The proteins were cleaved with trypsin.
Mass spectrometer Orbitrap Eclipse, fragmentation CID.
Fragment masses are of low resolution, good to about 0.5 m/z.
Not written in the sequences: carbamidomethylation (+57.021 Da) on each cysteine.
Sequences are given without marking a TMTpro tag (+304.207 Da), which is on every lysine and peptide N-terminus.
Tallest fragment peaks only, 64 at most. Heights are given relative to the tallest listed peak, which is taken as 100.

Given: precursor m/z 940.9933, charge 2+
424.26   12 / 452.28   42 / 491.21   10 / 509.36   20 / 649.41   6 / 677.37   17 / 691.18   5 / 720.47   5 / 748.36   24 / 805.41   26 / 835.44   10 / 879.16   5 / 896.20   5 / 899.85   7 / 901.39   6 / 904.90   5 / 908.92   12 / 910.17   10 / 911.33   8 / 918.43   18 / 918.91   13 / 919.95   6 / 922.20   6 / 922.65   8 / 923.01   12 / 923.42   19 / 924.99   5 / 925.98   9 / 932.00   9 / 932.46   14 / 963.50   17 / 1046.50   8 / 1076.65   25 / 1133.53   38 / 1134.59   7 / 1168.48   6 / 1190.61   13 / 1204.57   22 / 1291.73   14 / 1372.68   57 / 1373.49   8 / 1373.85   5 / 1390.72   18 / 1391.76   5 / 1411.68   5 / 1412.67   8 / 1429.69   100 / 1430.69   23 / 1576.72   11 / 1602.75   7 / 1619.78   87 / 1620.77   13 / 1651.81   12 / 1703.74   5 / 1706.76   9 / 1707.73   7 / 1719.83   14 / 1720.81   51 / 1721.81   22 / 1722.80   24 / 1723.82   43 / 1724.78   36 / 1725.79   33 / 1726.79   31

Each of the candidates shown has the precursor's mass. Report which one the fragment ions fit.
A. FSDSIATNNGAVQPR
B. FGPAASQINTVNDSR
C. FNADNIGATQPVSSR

Choice B, FGPAASQINTVNDSR. b and y ions matched: 4 for A, 21 for B and 4 for C.

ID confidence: high, 99%
Peak annotations: y4 = 491.21, y6 = 691.18, y7 = 805.41, y8 = 918.43, y9 = 1046.50, y10 = 1133.53, y11 = 1204.57, y13 = 1372.68, y14 = 1429.69, b1 = 452.28, b2 = 509.36, b4 = 677.37, b5 = 748.36, b6 = 835.44, b7 = 963.50, b8 = 1076.65, b9 = 1190.61, b10 = 1291.73, b11 = 1390.72, b13 = 1619.78, b14 = 1706.76, y8-NH3 = 901.39, y14-H2O = 1411.68, y14-NH3 = 1412.67, b13-NH3 = 1602.75, a1 = 424.26, a4 = 649.41, a5 = 720.47, p-H2O 2+ = 932.00, y10 isotope = 1134.59, y13 isotope = 1373.49, b11 isotope = 1391.76, y14 isotope = 1430.69, b13 isotope = 1620.77, b14 isotope = 1707.73